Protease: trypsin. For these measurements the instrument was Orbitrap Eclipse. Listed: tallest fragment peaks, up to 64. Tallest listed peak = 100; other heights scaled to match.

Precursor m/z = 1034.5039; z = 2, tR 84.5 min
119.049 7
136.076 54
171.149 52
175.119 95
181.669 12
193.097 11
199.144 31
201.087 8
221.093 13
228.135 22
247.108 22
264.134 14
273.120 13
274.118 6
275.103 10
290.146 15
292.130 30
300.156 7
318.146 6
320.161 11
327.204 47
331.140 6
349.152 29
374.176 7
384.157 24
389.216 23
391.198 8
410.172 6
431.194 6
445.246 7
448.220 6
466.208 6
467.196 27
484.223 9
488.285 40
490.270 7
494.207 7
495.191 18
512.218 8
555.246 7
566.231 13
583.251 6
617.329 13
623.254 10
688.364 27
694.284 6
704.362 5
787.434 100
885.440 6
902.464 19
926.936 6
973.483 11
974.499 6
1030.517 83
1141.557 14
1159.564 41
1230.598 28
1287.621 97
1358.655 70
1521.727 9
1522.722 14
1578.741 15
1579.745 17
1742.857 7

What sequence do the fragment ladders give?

Precursor m/z 1034.5039, charge 2+, neutral mass 2066.993 Da.

y ions: C-terminus first, starting mass water plus a proton (19.018):
y1 175.119: +156.101 = R
y2 290.146: +115.027 = D
y3 389.216: +99.070 = V
y4 488.285: +99.069 = V
y5 617.329: +129.044 = E
y6 688.364: +71.035 = A
y7 787.434: +99.070 = V
y8 902.464: +115.030 = D
y? 1030.517: +128.053 = a gap that fits Q, or A + G (order open)
y? 1159.564: +129.047 = E
y? 1230.598: +71.034 = A
y? 1287.621: +57.023 = G
y? 1358.655: +71.034 = A
y? 1521.727: +163.072 = Y
y? 1578.741: +57.014 = G
Beyond the last y ion, up to the whole peptide (MH+): 489.26 = a gap of unknown composition

We read the b series from the N-terminus, starting from a proton (1.007):
b2 199.144: +198.137 = possibly V + V
b3 327.204: +128.060 = Q
b4 490.270: +163.066 = Y

That gives <198.137>QYGYAGAE<128.053>DVAEVVDR; these steps do not settle the rest.

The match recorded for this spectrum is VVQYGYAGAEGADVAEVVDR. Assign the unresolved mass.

VV weighs 198.137, for the gap of 198.137.
GA weighs 128.059, for the gap of 128.053.
Peptide mass: 2066.991 Da (calculated).

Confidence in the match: 99%
Fragment assignments: {"175.119": "y1", "290.146": "y2", "389.216": "y3", "488.285": "y4", "617.329": "y5", "688.364": "y6", "787.434": "y7", "902.464": "y8", "1030.517": "y10", "1159.564": "y11", "1230.598": "y12", "1287.621": "y13", "1358.655": "y14", "1521.727": "y15", "1578.741": "y16", "199.144": "b2", "327.204": "b3", "490.270": "b4", "273.120": "y2-NH3", "885.440": "y8-NH3", "1141.557": "y11-H2O", "171.149": "a2", "193.097": "internal-YG-CO", "201.087": "internal-AE", "221.093": "internal-YG", "228.135": "internal-VQ", "264.134": "internal-QY-CO", "292.130": "internal-QY", "300.156": "internal-VAE", "349.152": "internal-QYG", "384.157": "internal-YGY", "391.198": "internal-VQY", "448.220": "internal-VQYG", "512.218": "internal-QYGY", "136.076": "Imm-Y", "1522.722": "y15 13C", "1579.745": "y16 13C"}